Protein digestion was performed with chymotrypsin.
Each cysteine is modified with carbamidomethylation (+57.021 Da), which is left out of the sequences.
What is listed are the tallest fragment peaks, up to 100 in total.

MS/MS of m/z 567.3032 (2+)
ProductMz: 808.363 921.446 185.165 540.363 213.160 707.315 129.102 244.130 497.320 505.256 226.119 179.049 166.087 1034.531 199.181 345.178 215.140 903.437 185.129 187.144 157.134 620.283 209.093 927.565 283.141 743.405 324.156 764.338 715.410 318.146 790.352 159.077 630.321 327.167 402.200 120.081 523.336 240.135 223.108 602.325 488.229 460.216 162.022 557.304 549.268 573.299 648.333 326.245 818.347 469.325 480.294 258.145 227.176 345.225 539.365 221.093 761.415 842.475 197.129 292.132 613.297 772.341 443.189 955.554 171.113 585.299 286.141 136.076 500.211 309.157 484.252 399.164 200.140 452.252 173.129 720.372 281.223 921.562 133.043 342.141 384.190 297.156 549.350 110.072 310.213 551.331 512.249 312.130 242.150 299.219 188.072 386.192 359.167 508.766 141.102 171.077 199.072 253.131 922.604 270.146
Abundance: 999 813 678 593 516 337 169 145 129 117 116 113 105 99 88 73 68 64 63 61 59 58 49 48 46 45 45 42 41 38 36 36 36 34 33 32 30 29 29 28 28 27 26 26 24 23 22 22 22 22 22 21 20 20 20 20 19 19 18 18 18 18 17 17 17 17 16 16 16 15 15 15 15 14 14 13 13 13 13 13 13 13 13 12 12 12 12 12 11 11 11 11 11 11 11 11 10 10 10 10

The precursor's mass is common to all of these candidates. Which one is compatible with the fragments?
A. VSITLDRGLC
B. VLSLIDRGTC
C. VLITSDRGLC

The peptide is VLITSDRGLC (C). Matches among the b and y ions: 7 for A, 5 for B and 12 for C.

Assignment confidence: 99%
Peaks accounted for:
- 133.043: immonium C(cam)
- 171.113: internal GL
- 179.049: y1+
- 185.165: a2+
- 187.144: internal IT-CO
- 197.129: internal IT-H2O
- 199.181: internal LI-CO
- 213.160: b2+
- 215.140: internal IT
- 227.176: internal LI
- 292.132: y2+
- 326.245: b3+
- 359.167: internal SDR
- 460.216: internal TSDR
- 488.229: y4-NH3+
- 505.256: y4+
- 508.766: y9-H2O++
- 620.283: y5+
- 707.315: y6+
- 790.352: y7-H2O+
- 808.363: y7+
- 842.475: b8+
- 903.437: y8-H2O+
- 921.446: y8+
- 927.565: a9+
- 955.554: b9+
- 1034.531: y9+